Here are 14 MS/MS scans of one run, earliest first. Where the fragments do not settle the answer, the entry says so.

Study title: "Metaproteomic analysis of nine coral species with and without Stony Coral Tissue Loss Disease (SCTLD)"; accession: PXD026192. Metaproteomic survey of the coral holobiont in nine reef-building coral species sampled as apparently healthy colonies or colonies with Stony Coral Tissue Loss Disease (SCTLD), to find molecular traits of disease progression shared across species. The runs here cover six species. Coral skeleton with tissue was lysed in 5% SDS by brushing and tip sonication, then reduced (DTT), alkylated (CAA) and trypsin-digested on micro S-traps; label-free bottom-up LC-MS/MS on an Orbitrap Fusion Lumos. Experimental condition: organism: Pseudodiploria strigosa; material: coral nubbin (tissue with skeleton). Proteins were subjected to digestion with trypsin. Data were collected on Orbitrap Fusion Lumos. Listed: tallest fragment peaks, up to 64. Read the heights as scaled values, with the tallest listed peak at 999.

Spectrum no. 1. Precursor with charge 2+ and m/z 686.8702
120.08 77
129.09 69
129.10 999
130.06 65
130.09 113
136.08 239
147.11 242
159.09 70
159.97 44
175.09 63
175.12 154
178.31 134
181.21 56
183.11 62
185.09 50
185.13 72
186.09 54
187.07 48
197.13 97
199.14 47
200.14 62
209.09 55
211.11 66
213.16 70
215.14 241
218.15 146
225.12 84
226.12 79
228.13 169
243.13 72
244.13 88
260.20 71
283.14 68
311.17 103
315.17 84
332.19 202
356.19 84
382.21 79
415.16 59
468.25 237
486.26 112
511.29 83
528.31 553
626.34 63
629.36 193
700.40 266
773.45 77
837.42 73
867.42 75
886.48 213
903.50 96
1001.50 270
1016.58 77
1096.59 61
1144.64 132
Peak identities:
129.10  y1-18
130.09  y1-17
147.11  y1
159.09  Imm-W
186.09  internal NA
197.13  internal PV
200.14  y2-18
215.14  a2
218.15  y2
225.12  b2-18
243.13  b2
244.13  internal KD
311.17  internal PVN
315.17  y3-17
332.19  y3
382.21  internal PVNA
468.25  b4-18
486.26  b4
511.29  y5-17
528.31  y5
629.36  y6
700.40  y7
886.48  y8
1001.50  y9
Candidate: ELKDWATPVNAK picked at isotope +1
Confidence: firm, 99%
Modifications: none; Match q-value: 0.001; Order not fixed by the main ion series: E1-L2, P8-V9

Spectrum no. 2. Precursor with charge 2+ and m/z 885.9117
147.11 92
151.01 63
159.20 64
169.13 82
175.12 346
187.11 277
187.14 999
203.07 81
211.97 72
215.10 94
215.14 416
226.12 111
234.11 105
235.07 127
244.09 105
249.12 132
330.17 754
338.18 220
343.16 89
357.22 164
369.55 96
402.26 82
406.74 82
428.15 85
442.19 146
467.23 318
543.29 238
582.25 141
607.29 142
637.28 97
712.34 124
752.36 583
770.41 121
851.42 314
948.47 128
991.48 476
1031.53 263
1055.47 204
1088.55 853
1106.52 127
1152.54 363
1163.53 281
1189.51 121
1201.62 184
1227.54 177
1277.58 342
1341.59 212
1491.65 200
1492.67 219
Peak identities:
175.12  y1
187.11  internal DV-28
187.14  a2
215.10  internal DV
215.14  b2
330.17  b3
338.18  y2
467.23  y3
543.29  b5
582.25  y4
752.36  y6
851.42  y7
991.48  y9-64
1055.47  y9
1106.52  y10-64
1163.53  y11-64
1227.54  y11
1277.58  y12-64
1341.59  y12
Candidate: TIDVNGDGM[+15.9949]VGLDEYR picked at isotope +1
Confidence: firm, 99%
Modifications: oxidation on M9; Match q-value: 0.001; Order not fixed by the main ion series: T1-I2, G6-D7, G8-M9, G11-L12

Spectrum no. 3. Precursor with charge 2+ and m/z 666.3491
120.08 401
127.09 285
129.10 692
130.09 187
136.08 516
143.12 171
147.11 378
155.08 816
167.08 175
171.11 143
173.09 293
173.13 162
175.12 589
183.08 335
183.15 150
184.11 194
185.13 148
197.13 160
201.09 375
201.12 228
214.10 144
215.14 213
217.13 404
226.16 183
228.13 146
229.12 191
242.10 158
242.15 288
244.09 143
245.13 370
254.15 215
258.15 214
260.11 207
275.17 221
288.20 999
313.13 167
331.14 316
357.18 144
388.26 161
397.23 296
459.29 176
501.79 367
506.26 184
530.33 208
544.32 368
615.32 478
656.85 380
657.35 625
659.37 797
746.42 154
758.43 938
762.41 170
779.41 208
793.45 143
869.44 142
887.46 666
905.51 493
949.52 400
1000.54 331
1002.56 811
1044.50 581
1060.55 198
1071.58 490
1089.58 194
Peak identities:
175.12  y1
242.10  b2-18
260.11  b2
313.13  b3-18
331.14  b3
544.32  y5
869.44  y8-18
887.46  y8
1000.54  y9
1071.58  y10
Candidate: QMAIEVDALNAR picked at isotope +1
Confidence: fair, 80%

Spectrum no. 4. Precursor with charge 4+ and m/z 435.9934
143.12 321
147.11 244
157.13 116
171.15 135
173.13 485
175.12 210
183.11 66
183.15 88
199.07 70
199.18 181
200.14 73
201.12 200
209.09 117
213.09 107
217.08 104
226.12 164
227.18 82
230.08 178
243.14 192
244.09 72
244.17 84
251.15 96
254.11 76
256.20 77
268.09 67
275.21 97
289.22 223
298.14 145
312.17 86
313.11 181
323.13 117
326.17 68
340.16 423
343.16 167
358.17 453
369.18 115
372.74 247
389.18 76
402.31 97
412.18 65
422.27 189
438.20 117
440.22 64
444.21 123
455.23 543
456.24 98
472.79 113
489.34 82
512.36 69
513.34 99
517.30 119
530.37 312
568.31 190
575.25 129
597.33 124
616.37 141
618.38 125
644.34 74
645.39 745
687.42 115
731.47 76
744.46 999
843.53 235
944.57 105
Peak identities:
147.11  y1
173.13  internal TV-28
183.11  internal TV-18
199.07  internal DT-18
201.12  internal TV
213.09  internal DP
217.08  internal DT
226.12  b2-17
230.08  internal ND
243.14  b2
244.09  internal DQ
256.20  internal LK[+14.0157]
289.22  y2
326.17  internal DPL
340.16  b3-18
343.16  internal LND
358.17  b3
372.74  y6^2+
402.31  y3
422.27  y7^2+
438.20  b4-17
440.22  internal DPLN
455.23  b4
472.79  y8^2+
512.36  y4-18
513.34  y4-17
530.37  y4
568.31  b5
645.39  y5
744.46  y6
843.53  y7
944.57  y8
Candidate: NKDPLNDTVVDQLK[+14.0157]K
Confidence: fair, 80%
Other contenders: NKDPLNDTVVDQLKK[+14.0157], speculative, 5%
Localization is not certain.

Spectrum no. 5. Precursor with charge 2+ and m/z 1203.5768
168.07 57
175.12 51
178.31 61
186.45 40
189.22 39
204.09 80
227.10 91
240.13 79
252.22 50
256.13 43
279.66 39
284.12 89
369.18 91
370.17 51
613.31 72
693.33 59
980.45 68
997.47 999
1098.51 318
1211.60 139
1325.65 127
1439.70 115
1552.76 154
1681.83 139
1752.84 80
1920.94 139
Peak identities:
175.12  y1
227.10  internal PE
240.13  internal PAA
256.13  internal TPG
284.12  internal GPE
369.18  internal EPAA
613.31  y4
980.45  y8-17
997.47  y8
1098.51  y9
1211.60  y10
1325.65  y11
1439.70  y12
1552.76  y13
1681.83  y14
1752.84  y15
1920.94  y17
Candidate: SNGPEPAAELNNLTPGTEYQFR picked at isotope +1
Confidence: good, 90%
Other contenders: SN[+0.9840]GPEPAAELNNLTPGTEYQFR, speculative, 10%
The extra dalton could be deamidation or an isotope peak.
Modifications: none; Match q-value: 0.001; Order not fixed by the main ion series: S1-E5, P6-A7, P15-E18, Y19-F21

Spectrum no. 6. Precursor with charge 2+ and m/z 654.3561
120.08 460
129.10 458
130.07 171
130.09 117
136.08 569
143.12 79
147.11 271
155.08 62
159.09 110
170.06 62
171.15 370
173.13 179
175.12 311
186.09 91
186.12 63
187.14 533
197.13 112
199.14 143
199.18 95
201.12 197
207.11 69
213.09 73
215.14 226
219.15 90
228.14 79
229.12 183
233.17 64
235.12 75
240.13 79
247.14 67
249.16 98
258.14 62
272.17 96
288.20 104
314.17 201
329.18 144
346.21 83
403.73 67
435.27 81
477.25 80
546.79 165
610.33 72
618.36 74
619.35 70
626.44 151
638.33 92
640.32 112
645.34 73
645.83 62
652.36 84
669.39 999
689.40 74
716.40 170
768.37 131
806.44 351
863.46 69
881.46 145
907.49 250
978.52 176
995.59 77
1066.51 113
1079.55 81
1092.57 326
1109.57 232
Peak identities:
120.08  Imm-F
175.12  y1
186.09  internal NA
187.14  a2
197.13  b2-18
215.14  b2
228.14  internal LN
288.20  y2
329.18  b3
403.73  y6^2+
435.27  y3
546.79  y9^2+
610.33  a6
638.33  b6
645.34  prec-17^2+
652.36  y5-17
669.39  y5
806.44  y6
907.49  y7
978.52  y8
1092.57  y9
Candidate: TLNATHPHFIR picked at isotope +1
Confidence: firm, 99%
Modifications: none; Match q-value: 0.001; Order not fixed by the main ion series: T1-L2, P7-H8

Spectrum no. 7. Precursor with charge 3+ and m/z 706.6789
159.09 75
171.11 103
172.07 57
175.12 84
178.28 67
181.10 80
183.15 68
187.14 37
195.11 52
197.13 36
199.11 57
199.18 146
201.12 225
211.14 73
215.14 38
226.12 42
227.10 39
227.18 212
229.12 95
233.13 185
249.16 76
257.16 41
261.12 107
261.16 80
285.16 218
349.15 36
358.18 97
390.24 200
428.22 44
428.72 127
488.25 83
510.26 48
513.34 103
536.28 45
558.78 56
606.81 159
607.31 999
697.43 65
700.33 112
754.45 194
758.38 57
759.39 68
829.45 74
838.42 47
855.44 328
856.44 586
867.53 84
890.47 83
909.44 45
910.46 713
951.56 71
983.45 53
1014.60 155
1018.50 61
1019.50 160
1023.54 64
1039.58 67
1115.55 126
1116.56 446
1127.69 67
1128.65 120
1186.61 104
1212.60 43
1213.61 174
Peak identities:
195.11  y3^2+
201.12  a2
229.12  b2
261.16  y2
358.18  b3-18
536.28  y4
700.33  prec-18^3+
890.47  y7
Candidate: DIFKDFAEM[+15.9949]NPEKFQNK picked at isotope +1
Confidence: tentative, 40%

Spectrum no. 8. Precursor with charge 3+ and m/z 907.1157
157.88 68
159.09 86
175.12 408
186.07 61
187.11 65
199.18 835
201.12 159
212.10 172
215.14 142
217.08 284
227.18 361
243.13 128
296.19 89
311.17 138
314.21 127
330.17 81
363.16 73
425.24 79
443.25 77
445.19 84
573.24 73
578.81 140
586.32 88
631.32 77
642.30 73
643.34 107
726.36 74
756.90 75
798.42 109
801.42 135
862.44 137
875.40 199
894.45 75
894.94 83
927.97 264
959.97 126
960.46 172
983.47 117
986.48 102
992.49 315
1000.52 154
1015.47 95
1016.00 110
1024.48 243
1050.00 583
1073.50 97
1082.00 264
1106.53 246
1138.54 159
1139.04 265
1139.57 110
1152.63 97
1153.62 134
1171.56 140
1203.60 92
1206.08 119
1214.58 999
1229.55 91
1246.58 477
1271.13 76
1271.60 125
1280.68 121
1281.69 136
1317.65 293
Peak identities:
175.12  y1
199.18  a2
227.18  b2
296.19  b3-18
314.21  b3
425.24  b4-18
443.25  b4
445.19  internal SEID
578.81  y11^2+
631.32  y6
643.34  y12^2+
756.90  y14^2+
801.42  y8
862.44  y16-64^2+
894.45  y16^2+
927.97  y17-64^2+
959.97  y17^2+
992.49  y18-64^2+
1000.52  y10
1015.47  y18-18^2+
1024.48  y18^2+
1050.00  y19-64^2+
1073.50  y19-17^2+
1082.00  y19^2+
1138.54  y20^2+
1139.04  y20^2+ 13C
1214.58  y22-64^2+
1246.58  y22^2+
Candidate: IISEIDEMQM[+15.9949]QVERAQGLANAAER picked at isotope +1
Confidence: fair, 80%
Other contenders: IISEIDEM[+15.9949]QMQVERAQGLANAAER picked at isotope +1, speculative, 15%
Localization is not certain.

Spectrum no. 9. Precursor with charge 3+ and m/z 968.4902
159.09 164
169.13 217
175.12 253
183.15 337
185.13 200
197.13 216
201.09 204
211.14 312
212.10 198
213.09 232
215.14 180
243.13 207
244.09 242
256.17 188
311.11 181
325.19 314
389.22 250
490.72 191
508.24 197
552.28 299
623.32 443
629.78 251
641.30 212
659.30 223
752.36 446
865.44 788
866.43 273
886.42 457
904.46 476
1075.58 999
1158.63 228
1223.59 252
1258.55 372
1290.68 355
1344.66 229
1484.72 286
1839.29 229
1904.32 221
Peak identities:
183.15  internal PI-28
211.14  internal PI
212.10  internal NP
215.14  internal LE-28
243.13  internal LE
244.09  internal DQ
325.19  internal NPI
389.22  y4
508.24  b9^2+
552.28  y5
623.32  y6
629.78  b11^2+
641.30  b6-18
659.30  b6
752.36  y7
865.44  y8
886.42  b8
1075.58  y10
1258.55  b11
1290.68  y12
1484.72  b13
Candidate: EGESKQNLEDQIIQTNPILEAYGNAK picked at isotope +1
Confidence: good, 90%
Modifications: none; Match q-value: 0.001; Order not fixed by the main ion series: E1-Q6, N7-L8, D10-Q11, T15-N16, P17-I18, G23-K26

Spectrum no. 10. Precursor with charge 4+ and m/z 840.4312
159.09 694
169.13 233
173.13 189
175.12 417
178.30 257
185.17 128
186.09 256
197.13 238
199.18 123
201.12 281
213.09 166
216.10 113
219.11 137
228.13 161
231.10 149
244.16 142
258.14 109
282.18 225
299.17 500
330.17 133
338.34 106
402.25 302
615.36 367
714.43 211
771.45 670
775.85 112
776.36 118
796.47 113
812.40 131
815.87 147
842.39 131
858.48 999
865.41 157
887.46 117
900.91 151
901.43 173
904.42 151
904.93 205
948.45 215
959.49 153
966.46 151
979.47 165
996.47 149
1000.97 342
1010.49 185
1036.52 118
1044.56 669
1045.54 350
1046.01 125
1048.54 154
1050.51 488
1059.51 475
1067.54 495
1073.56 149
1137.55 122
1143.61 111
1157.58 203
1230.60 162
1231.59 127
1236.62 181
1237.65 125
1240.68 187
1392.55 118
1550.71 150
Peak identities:
159.09  Imm-W
169.13  internal VP-28
173.13  a2
175.12  y1
197.13  internal VP
201.12  b2
228.13  internal VAG
258.14  internal SVA
282.18  b3-18
402.25  y4
615.36  y6
714.43  y7
771.45  y8
858.48  y9
966.46  b19^2+
1000.97  b20-18^2+
1044.56  y10
1050.51  b21-18^2+
1059.51  b21^2+
1157.58  b23^2+
1240.68  y12
Candidate: LSVAPSSTHGWIIGEHGDSSVPVWSGVNVAGVR picked at isotope +1
Confidence: good, 90%
Modifications: none; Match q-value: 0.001; Order not fixed by the main ion series: L1-S2, V3-S19, S20-V21, P22-V23, N28-V29, A30-V32

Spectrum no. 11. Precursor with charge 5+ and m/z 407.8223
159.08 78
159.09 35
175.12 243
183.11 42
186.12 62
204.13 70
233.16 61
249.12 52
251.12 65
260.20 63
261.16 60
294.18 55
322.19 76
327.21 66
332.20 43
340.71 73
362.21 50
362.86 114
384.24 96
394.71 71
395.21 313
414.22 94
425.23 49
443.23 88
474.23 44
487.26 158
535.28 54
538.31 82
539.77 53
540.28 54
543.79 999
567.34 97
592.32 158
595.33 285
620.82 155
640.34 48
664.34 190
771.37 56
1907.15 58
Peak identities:
159.08  internal TG
175.12  y1
186.12  internal GK
327.21  b3
362.86  y10^3+
384.24  b4
394.71  y7^2+
395.21  y11^3+
414.22  y12^3+
443.23  y13^3+
474.23  y4
487.26  y9^2+
535.28  y10-17^2+
538.31  b6
543.79  y10^2+
567.34  a7
592.32  y11^2+
595.33  b7
620.82  y12^2+
664.34  y13^2+
Candidate: GLRGPGGLSGPP[+15.9949]GKTGRP[+15.9949]GER
Confidence: fair, 75%

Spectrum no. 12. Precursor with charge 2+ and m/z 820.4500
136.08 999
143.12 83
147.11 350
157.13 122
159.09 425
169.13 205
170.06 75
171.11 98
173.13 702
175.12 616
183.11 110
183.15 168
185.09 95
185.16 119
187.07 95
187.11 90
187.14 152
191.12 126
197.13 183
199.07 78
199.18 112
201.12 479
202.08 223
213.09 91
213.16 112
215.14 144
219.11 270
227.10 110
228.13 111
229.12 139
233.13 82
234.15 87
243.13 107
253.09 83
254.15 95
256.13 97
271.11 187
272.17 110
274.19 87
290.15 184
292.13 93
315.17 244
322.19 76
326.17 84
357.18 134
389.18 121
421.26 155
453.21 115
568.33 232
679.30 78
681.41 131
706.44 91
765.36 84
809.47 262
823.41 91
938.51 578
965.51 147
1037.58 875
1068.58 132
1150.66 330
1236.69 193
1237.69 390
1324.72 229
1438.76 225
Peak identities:
173.13  a2
175.12  y1
183.11  b2-18
185.16  internal IV-28
201.12  b2
202.08  internal NS
213.16  internal IV
228.13  internal IN
229.12  internal VE
274.19  y2
315.17  b3
357.18  internal VEQ
421.26  y3
568.33  y4
681.41  y5
809.47  y6
938.51  y7
1037.58  y8
1150.66  y9
1237.69  y10
1324.72  y11
1438.76  y12
Candidate: SINSSIVEQLFFVR picked at isotope +1
Confidence: firm, 99%
Modifications: none; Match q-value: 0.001; Order not fixed by the main ion series: S1-I2

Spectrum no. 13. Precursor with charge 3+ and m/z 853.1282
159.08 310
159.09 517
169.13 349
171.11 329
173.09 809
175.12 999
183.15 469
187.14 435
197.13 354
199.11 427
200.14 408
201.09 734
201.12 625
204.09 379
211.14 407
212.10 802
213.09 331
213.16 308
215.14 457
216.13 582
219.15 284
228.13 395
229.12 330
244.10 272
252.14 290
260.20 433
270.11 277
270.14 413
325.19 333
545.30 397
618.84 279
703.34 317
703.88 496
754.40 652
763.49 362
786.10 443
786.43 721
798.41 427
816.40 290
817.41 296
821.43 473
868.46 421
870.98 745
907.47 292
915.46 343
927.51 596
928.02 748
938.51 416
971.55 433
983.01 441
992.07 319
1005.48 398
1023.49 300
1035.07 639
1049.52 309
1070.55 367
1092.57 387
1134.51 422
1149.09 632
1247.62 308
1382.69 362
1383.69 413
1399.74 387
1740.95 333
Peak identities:
173.09  a2
201.09  b2
260.20  y2
545.30  y5
703.34  b7
786.10  y21^3+
786.43  y21^3+ 13C
798.41  b8-18
816.40  b8
821.43  y14^2+
870.98  y15^2+
907.47  b16^2+
927.51  y16^2+
928.02  y16^2+ 13C
1035.07  y18^2+
1149.09  b21^2+
1399.74  y12
1740.95  y15
Candidate: AETGESKIVELEEELRVVGNNLK picked at isotope +1
Confidence: good, 90%
Modifications: none; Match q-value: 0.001; Order not fixed by the main ion series: A1-E2, T3-E5, S6-K7, E10-L11, E12-R16, G19-N21, L22-K23

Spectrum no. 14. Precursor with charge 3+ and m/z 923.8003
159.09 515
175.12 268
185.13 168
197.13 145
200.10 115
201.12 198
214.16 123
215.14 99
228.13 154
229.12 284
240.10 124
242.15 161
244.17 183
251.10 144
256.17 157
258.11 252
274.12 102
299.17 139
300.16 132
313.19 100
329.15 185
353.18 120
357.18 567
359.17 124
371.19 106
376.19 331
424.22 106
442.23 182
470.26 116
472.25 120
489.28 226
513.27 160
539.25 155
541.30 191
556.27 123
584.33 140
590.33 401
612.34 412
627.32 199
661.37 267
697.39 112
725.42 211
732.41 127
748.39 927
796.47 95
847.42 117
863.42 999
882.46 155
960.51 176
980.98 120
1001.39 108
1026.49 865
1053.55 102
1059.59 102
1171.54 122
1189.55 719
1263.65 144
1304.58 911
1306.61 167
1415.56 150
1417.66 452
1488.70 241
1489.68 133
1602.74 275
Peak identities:
175.12  y1
185.13  internal IA
197.13  internal TI-18
200.10  internal AQ
201.12  a2
214.16  internal QI-28
215.14  internal TI
228.13  internal LN
229.12  b2
240.10  internal EQ-18
242.15  internal QI
256.17  internal IAA
258.11  internal EQ
299.17  internal LNA
300.16  internal ALD
313.19  internal QIA
329.15  internal AQE
353.18  internal EQI-18
357.18  b3
359.17  y3-17
371.19  internal EQI
376.19  y3
442.23  internal EQIA
470.26  b4
472.25  y4-17
489.28  y4
541.30  b5
590.33  y5
612.34  b6
661.37  y6
725.42  b7
748.39  y7
863.42  y8
1026.49  y9
1053.55  b10
1171.54  y10-18
1189.55  y10
1304.58  y11
1417.66  y12
1488.70  y13
1602.74  y14
Candidate: VEQIAAIAQELNALDYYDSATINSR picked at isotope +1
Confidence: firm, 99%
Modifications: none; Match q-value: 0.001; Order not fixed by the main ion series: V1-E2, A8-E10, N23-S24